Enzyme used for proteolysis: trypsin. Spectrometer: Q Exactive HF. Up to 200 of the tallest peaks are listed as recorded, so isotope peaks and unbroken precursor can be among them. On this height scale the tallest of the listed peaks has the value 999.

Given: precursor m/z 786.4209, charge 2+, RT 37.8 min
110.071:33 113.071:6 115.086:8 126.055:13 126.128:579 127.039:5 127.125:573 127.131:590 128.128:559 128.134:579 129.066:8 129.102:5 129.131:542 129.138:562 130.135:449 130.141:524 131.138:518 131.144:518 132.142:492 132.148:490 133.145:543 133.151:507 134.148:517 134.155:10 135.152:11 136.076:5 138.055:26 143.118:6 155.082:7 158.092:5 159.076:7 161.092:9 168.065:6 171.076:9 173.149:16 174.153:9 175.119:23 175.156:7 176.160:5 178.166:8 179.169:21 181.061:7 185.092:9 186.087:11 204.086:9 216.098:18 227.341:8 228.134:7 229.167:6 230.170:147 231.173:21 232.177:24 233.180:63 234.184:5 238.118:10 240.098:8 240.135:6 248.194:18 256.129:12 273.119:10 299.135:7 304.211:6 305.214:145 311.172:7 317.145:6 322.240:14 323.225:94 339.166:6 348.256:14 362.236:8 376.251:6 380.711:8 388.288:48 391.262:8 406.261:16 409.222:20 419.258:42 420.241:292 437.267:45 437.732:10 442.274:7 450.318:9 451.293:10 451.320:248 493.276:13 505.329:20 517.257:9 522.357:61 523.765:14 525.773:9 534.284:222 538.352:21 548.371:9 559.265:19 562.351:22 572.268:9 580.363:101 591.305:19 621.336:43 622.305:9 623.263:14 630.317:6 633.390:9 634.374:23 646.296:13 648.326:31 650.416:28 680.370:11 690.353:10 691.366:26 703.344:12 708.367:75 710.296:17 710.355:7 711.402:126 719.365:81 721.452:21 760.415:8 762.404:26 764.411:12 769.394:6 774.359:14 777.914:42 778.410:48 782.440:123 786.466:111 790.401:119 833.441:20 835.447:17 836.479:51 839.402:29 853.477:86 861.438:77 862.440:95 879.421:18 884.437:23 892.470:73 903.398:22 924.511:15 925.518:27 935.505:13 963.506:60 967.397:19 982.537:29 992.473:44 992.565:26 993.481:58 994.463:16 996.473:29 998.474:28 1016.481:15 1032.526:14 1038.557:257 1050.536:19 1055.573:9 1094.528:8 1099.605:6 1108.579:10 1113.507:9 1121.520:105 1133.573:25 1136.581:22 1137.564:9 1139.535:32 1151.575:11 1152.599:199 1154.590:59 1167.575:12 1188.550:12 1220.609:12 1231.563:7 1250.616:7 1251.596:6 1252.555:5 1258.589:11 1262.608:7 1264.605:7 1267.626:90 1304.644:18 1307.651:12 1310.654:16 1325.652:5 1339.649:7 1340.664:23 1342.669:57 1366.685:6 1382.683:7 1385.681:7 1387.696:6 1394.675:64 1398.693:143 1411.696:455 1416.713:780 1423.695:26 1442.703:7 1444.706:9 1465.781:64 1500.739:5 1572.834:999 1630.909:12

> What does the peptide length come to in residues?
Peptide length = 10 residues.

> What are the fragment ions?
y(1) (451.320) | y(2) (580.363) | y(3) (711.402) | y(4) (782.440) | y(5) (853.477) | y(6) (924.511) | y(8) (1038.557) | y(9) (1152.599) | b(1) (420.241) | b(2) (534.284) | b(3) (591.305) | b(4) (648.326) | b(5) (719.365) | b(6) (790.401) | b(7) (861.438) | b(8) (992.473) | b(9) (1121.520) | y(2)-H2O (562.351) | b(2)-NH3 (517.257) | b(4)-H2O (630.317) | a(5) (691.366) | a(6) (762.404) | a(7) (833.441) | precursor-NH3^2+ (777.914) | internal GGA (186.087) | tag ion (305.214) | reporter (126.128) | reporter (127.125) | reporter (127.131) | reporter (128.128) | reporter (128.134) | reporter (129.131) | reporter (129.138) | reporter (130.135) | reporter (130.141) | reporter (131.138) | reporter (131.144) | reporter (132.142) | reporter (132.148) | reporter (133.145) | reporter (133.151) | reporter (134.148) | reporter (134.155) | reporter (135.152) | precursor-NH3^2+ M+1 (778.410)

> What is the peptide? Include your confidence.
{"[+304.2071]-N[+0.9840]NGGAAAMEK[+304.2071]": 0.90, "[+304.2071]-NN[+0.9840]GGAAAMEK[+304.2071]": 0.10}

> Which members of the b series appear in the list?
b1, b2, b3, b4, b5, b6, b7, b8 and b9.

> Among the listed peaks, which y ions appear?
y1, y2, y3, y4, y5, y6, y8 and y9.